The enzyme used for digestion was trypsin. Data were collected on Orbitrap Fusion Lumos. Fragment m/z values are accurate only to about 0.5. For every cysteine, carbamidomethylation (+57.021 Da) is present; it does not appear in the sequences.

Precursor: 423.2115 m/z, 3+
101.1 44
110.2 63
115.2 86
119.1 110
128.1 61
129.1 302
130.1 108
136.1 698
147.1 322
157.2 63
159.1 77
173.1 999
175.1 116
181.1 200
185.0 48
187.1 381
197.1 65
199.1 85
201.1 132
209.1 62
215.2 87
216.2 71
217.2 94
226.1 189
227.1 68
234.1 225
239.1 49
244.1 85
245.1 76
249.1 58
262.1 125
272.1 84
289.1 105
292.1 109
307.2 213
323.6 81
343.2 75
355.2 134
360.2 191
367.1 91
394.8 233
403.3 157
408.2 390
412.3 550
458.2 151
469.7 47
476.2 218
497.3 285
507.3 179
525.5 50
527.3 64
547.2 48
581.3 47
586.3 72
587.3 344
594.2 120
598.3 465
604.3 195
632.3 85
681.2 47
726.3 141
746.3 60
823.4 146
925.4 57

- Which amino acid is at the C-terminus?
  Lysine, K.

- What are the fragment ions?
  147.1	y1 +K
307.2	y2 +C
408.2	y3 +T
507.3	y4 +V
594.2	y5 +S
681.2	y6 +S
925.4	y8 +DE
527.3	y9 2+ +K
215.2	b2 +TL
343.2	b3 +K
458.2	b4 +D
587.3	b5 +E
129.1	y1-H2O
197.1	b2-H2O
187.1	a2

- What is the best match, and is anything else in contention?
  1. TLKDESSVTCK 0.99